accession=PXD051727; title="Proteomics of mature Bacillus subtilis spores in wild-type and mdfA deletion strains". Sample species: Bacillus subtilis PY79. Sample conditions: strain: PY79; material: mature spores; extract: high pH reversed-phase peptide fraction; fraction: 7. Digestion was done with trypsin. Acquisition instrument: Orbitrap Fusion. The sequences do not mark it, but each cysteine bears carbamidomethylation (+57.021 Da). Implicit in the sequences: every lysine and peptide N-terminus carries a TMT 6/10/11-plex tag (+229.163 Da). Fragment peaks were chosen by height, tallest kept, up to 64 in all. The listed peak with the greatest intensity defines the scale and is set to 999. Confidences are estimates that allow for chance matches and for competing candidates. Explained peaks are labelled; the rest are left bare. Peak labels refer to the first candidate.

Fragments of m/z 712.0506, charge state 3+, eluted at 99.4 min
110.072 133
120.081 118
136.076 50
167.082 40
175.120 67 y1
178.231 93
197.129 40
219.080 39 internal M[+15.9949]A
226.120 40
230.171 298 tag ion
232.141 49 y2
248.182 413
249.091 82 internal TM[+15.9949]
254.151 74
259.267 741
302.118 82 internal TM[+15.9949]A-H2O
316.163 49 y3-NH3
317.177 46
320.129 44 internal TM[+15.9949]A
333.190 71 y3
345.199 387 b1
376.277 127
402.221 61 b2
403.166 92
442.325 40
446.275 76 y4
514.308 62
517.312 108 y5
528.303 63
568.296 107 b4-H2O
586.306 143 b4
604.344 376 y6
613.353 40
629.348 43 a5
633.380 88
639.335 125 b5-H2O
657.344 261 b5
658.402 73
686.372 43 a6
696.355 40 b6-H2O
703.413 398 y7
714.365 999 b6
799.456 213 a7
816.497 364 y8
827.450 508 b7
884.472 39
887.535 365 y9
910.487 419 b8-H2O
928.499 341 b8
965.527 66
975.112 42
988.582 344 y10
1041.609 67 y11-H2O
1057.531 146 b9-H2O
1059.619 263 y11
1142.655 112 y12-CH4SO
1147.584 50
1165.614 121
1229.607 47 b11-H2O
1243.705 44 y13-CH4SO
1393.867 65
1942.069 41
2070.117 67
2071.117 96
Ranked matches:
#1 DGPSAGITM[+15.9949]ATALVSALTGR	0.99
Mods: oxidation on M9 | Elemental formula: C87[13C]4H157N24[15N]O31S | Mass error: -0.1 ppm | Source protein: Lon protease 1 (lon1, P37945) | Position in protein: 674-693 | Organism: Bacillus subtilis | Order taken from the database: P3-S4